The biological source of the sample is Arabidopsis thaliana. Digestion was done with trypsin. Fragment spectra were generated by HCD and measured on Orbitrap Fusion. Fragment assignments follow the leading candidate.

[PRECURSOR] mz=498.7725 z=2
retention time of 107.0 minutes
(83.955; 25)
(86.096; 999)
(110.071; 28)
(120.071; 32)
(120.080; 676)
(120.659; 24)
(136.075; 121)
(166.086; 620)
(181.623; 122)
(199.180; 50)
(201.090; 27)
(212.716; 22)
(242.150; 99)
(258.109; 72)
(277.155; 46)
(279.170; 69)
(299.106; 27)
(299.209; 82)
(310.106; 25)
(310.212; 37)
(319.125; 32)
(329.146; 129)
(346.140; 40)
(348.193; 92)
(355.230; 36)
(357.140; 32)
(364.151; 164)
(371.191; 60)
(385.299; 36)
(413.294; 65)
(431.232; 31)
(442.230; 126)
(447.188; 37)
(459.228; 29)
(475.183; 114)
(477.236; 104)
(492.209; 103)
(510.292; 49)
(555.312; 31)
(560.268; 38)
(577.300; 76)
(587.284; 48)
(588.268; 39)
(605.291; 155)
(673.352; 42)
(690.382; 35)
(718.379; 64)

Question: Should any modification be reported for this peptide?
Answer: Nope.

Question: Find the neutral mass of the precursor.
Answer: Using (m/z − 1.00728) × 2, the mass is 995.530 Da.

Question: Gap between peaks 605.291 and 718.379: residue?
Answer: The separation is 113.088, consistent with leucine or isoleucine (L/I) at residue mass 113.084.

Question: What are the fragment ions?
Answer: 166.09 -> y(1); 279.17 -> y(2); 555.31 -> y(4); 242.15 -> b(2); 371.19 -> b(3); 442.23 -> b(4); 605.29 -> b(5); 718.38 -> b(6); 587.28 -> b(5)-H2O; 588.27 -> b(5)-NH3; 577.30 -> a(5); 690.38 -> a(6); 258.11 -> int QE; 277.16 -> int YL; 329.15 -> int QEA; 346.14 -> int EAY-H2O; 348.19 -> int AYL; 364.15 -> int EAY; 477.24 -> int EAYL; 492.21 -> int QEAY; 86.10 -> L/I immonium; 120.08 -> F immonium; 136.08 -> Y immonium

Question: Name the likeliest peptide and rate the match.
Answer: IQEAYLIF
Certainty: 98%